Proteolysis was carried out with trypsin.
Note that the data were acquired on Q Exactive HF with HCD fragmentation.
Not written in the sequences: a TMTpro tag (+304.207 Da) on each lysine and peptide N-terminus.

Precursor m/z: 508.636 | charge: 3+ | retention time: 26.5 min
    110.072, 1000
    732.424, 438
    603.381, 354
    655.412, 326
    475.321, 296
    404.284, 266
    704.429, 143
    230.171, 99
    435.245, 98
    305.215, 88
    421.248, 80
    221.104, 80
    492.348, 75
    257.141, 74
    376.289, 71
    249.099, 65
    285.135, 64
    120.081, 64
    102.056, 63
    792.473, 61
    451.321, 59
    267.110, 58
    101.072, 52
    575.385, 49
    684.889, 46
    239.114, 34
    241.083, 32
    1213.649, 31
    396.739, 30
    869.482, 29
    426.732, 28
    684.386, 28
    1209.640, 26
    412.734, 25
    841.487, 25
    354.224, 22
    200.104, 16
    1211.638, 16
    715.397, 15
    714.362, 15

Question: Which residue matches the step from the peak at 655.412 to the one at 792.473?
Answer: The interval measures 137.061 and matches histidine (H), residue mass 137.059.

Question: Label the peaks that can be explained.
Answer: imm(H) = 110.072; b_4 = 732.424; b_3 = 603.381; y_3 = 655.412; b_2 = 475.321; b_1 = 404.284; a_4 = 704.429; b_5++ = 435.245; tag ion = 305.215; int(HF-CO) = 257.141; a_1 = 376.289; int(EH-H2O) = 249.099; int(HF) = 285.135; imm(F) = 120.081; imm(E) = 102.056; y_4 = 792.473; y_1 = 451.321; int(EH) = 267.110; imm(Q) = 101.072; a_3 = 575.385; int(EH-CO) = 239.114; y_4++ = 396.739; b_5 = 869.482; b_5-NH3++ = 426.732; a_5 = 841.487; int(AQ) = 200.104; b_4-NH3 = 715.397

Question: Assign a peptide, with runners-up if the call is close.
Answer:
1) VAQEHFGK: near certain, 99%

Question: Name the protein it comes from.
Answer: Serotransferrin (Tf, Q921I1), residues 288 to 295 (shared; other genes: 1).

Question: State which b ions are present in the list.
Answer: b1, b2, b3, b4 and b5.